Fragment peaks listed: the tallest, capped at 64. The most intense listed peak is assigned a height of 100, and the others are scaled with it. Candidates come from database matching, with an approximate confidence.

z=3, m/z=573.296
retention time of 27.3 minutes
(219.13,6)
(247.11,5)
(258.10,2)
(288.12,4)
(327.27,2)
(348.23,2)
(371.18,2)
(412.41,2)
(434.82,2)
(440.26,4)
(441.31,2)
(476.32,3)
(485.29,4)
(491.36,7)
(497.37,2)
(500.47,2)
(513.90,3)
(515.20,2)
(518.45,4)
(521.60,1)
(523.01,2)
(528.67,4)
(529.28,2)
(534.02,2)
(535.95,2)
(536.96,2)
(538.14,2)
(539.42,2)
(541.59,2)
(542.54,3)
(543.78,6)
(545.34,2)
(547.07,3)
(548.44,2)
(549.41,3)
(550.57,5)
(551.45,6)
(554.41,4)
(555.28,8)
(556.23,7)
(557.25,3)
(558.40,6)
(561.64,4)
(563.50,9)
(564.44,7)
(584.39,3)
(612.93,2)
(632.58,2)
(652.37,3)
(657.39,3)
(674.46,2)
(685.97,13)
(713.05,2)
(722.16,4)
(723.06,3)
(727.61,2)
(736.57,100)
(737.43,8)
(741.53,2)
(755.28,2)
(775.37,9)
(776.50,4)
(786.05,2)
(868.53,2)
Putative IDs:
1) FVTGEQGMGHVVLSTR - 99%
Protein: Iron-dependent extradiol dioxygenase (hsaC, P9WNW7)
Peak annotations:
a2	219.13
b2	247.11
y4	476.32
b11-H2O++	563.50
y6	674.46
y13++	685.97
y14++	736.57
y15++	786.05

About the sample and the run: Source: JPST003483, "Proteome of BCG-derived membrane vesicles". Organism(s): Mycobacterium tuberculosis variant bovis BCG. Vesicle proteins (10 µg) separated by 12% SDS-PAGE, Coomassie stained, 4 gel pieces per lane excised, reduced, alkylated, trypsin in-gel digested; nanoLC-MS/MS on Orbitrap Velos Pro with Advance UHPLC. Peptides were produced with trypsin as the protease. The instrument was LTQ Orbitrap Velos Pro. The fragment scans are low resolution (about ±0.5 m/z).